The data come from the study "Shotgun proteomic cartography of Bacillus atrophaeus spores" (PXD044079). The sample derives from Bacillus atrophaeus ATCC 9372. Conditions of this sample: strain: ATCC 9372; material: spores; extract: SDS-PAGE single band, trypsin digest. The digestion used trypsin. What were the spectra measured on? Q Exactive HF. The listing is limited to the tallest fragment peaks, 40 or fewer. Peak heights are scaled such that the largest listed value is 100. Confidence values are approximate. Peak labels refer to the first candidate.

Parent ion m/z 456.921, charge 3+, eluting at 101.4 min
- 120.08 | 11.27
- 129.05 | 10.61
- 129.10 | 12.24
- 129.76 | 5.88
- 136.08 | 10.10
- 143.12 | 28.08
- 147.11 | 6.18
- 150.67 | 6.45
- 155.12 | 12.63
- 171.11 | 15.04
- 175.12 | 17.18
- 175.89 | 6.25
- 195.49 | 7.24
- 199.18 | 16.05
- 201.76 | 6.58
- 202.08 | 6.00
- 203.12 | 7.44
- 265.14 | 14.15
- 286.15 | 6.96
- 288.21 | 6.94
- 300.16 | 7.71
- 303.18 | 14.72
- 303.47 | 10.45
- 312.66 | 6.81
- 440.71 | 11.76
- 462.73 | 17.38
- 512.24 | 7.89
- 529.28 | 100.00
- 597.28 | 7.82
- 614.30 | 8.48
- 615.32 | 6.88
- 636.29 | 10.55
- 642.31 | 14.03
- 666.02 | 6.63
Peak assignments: 175.12 (y1 +R), 303.18 (y2 +Q), 529.28 (y4 +PE), 265.14 (y4²⁺), 171.11 (b2 +GI), 300.16 (b3 +E), 286.15 (y2-NH3), 512.24 (y4-NH3), 597.28 (b6-NH3), 143.12 (a2), 202.08 (SN internal)
Proposed peptide: GIEISNLLPEQR 90%
Mods: none
Intensity explained: 51%
Backbone bonds with an ion: 5 of 11
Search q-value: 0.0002